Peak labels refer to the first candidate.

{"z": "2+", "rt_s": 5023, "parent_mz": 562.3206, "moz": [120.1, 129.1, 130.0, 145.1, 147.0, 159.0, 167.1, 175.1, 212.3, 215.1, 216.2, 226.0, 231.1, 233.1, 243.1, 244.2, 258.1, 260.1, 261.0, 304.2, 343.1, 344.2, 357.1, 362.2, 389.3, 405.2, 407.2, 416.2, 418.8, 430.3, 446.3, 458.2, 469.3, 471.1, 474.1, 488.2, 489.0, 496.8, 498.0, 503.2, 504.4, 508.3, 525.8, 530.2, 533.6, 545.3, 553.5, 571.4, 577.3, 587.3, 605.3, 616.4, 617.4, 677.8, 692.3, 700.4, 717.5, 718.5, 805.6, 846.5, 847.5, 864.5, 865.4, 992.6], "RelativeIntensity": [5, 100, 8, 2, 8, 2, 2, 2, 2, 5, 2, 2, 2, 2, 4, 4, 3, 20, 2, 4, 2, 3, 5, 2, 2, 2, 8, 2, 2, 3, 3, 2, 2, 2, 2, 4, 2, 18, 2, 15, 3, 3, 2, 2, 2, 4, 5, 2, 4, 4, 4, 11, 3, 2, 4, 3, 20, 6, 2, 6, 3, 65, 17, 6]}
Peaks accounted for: 147.0 y(1); 446.3 y(3); 503.2 y(4); 616.4 y(5); 717.5 y(6); 864.5 y(7); 992.6 y(8); 496.8 y(8)++; 407.2 b(3); 508.3 b(4); 129.1 y(1)-H2O; 700.4 y(6)-NH3; 389.3 b(3)-H2O; 260.1 b(2) or y(2); 120.1 immonium F; 159.0 immonium W; 504.4 y(4) isotope; 617.4 y(5) isotope; 718.5 y(6) isotope; 865.4 y(7) isotope
Candidate: MKFTLGWLK [99%]
Explained intensity: 71%
Protein match: Phenylalanine--tRNA ligase beta subunit (pheT, A0ABU5LQX9)
Measured neutral mass: 1122.627 Da
Stretches of unproven order: W7-L8

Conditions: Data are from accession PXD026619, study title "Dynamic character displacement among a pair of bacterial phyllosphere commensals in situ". The study's record names Rhizobium sp. Leaf68 and Sphingomonas sp. Leaf257. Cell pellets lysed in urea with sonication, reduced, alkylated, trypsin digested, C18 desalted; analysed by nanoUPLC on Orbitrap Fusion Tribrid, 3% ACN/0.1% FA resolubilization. The proteins were cleaved with trypsin. The measurements used Orbitrap Fusion as the mass spectrometer and HCD for fragmentation. Fragments were measured at unit resolution, so match them within 0.5 m/z.